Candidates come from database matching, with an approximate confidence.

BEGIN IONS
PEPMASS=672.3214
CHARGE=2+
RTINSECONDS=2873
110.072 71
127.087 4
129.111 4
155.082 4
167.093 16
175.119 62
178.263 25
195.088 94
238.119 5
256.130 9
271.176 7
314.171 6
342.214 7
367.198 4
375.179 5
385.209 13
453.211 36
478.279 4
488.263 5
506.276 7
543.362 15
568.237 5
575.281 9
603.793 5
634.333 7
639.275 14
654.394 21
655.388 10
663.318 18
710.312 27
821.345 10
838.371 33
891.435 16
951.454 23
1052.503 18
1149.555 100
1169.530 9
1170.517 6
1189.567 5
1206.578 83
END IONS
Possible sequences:
  HGPTLQAADYDR (0.99)
Elemental formula: C57H86N18O20; Precursor error: +1.2 ppm; Explained intensity: 85%; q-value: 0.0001; From protein: Hypothetical conserved protein (RHE_PF00104, Q2JZI9); Location: 603-614; Organism: Rhizobium etli; Order taken from the database: Y10-D11
Peak assignments: imm H at 110.072; int. GP-28 at 127.087; int. GP at 155.082; a2 at 167.093; y1 at 175.119; b2 at 195.088; int. GPT-18 at 238.119; int. GPT at 256.130; b4-18 at 375.179; y3 at 453.211; a5 at 478.279; b5-18 at 488.263; b5 at 506.276; y4 at 568.237; y10^2 at 575.281; y11^2 at 603.793; b6 at 634.333; y5 at 639.275; precursor-18^2 at 663.318; y6 at 710.312; y7-17 at 821.345; y7 at 838.371; b9 at 891.435; y8 at 951.454; y9 at 1052.503; y10 at 1149.555; b11 at 1169.530; y11 at 1206.578

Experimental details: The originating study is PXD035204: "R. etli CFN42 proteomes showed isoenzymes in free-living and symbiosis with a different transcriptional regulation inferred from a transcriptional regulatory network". In terms of species, the sample is from Rhizobium etli CFN 42. Conditions of this sample: strain: CFN42; material: free-living cells; setting: free-living culture; time: 6 h growth; medium: minimal medium with ammonium chloride and succinate. The digesting enzyme was trypsin. For these measurements the instrument was LTQ and fragmentation was done by HCD.